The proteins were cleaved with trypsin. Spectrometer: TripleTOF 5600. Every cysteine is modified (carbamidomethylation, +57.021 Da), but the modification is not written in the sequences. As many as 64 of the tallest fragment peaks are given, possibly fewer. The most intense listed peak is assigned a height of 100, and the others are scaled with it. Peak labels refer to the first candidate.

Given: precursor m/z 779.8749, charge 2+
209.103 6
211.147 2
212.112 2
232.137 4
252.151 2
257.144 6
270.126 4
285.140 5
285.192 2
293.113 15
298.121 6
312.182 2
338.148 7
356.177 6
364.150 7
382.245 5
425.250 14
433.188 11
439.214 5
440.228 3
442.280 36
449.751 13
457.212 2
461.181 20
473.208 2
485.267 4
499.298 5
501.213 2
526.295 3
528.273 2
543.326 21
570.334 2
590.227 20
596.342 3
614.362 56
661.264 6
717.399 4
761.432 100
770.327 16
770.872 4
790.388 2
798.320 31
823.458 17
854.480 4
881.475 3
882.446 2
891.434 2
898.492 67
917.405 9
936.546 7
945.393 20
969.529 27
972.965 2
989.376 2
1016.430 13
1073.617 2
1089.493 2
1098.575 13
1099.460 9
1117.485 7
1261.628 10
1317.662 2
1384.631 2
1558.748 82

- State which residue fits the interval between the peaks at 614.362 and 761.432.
  The match is phenylalanine (F): gap 147.070, residue mass 147.068.

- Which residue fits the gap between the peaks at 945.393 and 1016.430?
  The residue mass of alanine (A) is 71.037, which matches the gap of 71.037.

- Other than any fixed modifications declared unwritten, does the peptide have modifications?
  Yes (cyclisation to pyroglutamate on the N-terminus).

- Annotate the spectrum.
  232.14 = y2+ +GR; 442.28 = y4+ +PL; 543.33 = y5+ +T; 614.36 = y6+ +A; 761.43 = y7+ +F; 898.49 = y8+ +H; 449.75 = y8++; 969.53 = y9+ +A; 485.27 = y9++; 1098.58 = y10+ +E; 1261.63 = y11+ +Y; 298.12 = b2+ +(pyro)-QW; 461.18 = b3+ +Y; 590.23 = b4+ +E; 661.26 = b5+ +A; 798.32 = b6+ +H; 945.39 = b7+ +F; 1016.43 = b8+ +A; 1117.49 = b9+ +T; 1384.63 = b12+ +PLG; 425.25 = y4-NH3+; 526.30 = y5-NH3+; 881.48 = y8-NH3+; 1099.46 = b9-H2O+; 270.13 = a2+; 433.19 = a3+; 770.33 = a6+; 770.87 = precursor-H2O++; 1558.75 = precursor+; 209.10 = internal AH; 211.15 = internal PL; 293.11 = internal YE; 338.15 = internal EAH; 364.15 = internal YEA; 501.21 = internal YEAH

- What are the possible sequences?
  (pyro)-QWYEAHFATPLGR, probability 99%

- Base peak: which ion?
  That's y7+ at m/z 761.432, in other words the last 7 residues (FATPLGR), charge 1+.

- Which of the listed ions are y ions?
  y2, y4, y5, y6, y7, y8, y9, y10 and y11.

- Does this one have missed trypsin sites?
  Missed sites: 0.

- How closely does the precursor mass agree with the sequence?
  The expected m/z is 779.8755, making the error -0.8 ppm.